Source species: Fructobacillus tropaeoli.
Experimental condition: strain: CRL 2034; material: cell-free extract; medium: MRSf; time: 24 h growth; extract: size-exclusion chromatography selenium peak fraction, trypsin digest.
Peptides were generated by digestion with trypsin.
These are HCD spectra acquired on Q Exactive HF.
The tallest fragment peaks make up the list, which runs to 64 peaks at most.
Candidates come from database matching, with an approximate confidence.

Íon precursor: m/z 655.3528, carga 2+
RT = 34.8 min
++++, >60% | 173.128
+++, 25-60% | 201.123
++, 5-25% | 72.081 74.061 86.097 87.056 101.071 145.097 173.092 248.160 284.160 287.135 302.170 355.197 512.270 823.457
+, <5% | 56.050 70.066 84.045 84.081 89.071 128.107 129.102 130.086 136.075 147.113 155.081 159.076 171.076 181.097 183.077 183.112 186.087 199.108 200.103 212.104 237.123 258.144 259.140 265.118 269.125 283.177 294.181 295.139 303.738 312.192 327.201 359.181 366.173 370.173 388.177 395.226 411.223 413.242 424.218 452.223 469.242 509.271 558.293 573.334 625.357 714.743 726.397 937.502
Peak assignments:
147.113  y1
248.160  y2
411.223  y3
512.270  y4
625.357  y5
726.397  y6
823.457  y7
937.502  y8
201.123  b2
302.170  b3
129.102  y1-H2O
130.086  y1-NH3
183.112  b2-H2O
284.160  b3-H2O
355.197  b4-H2O
469.242  b5-H2O
74.061  a1
173.128  a2
145.097  int. TA-CO
155.081  int. TA-H2O
173.092  int. TA
181.097  int. PT-H2O
186.087  int. AN
199.108  int. PT
212.104  int. NP
237.123  int. TY-CO
265.118  int. TY
269.125  int. TAN-H2O
287.135  int. TAN
294.181  int. PTI-H2O
312.192  int. PTI
413.242  int. PTIT
70.066  imm(P)
72.081  imm(V)
84.081  imm(K-NH3)
86.097  imm(L/I)
87.056  imm(N)
136.075  imm(Y)
Match: TVTANPTITYTK
Est. probability: 0.99
Runners-up: none
Calculated mass: 1308.6925 Da; Bond coverage: 10 of 11; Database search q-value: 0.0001; Measured neutral mass: 1308.691 Da; Order not shown by the fragments: T1-V2